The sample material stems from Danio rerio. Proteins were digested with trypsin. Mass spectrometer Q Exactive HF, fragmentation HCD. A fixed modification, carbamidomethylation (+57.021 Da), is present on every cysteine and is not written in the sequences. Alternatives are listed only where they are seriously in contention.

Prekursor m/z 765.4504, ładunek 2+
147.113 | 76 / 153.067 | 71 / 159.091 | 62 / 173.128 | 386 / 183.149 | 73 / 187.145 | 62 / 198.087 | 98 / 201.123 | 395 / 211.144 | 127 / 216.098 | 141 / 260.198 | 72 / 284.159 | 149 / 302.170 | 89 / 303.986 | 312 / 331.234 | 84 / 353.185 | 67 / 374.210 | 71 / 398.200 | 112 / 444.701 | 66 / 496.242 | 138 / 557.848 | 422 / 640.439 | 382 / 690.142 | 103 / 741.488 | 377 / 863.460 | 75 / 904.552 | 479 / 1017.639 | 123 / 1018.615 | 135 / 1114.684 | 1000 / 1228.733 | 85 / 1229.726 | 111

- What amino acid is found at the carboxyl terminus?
  K, that is, lysine.

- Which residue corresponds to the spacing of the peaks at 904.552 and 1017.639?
  The residue mass of leucine or isoleucine (L/I) is 113.084, which matches the gap of 113.087.

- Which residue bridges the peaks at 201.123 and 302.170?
  Subtraction gives 101.047, which matches the residue mass of threonine (T) (101.048).

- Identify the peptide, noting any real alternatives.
  SLTNPLYTPIVALK
Confidence: almost certain, 99%

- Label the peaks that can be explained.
  y1 at 147.113, a2 at 173.128, int PL-CO at 183.149, int TN-H2O at 198.087, b2 at 201.123, int PL at 211.144, int TN at 216.098, y2 at 260.198, b3-H2O at 284.159, b3 at 302.170, y3 at 331.234, int PLY at 374.210, b4-H2O at 398.200, b5-NH3 at 496.242, y10(2+) at 557.848, y6 at 640.439, y7 at 741.488, y8 at 904.552, y9 at 1017.639, y10 at 1114.684, y11 at 1228.733, y11 iso1 at 1229.726

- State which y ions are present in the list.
  y1, y2, y3, y6, y7, y8, y9, y10 and y11.

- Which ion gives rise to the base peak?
  The ion at m/z 1114.684 is y10, corresponding to the last 10 residues (PLYTPIVALK), charge 1+.

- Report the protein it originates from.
  Retinol dehydrogenase (rdh8b, F1QT23), residues 257 to 270.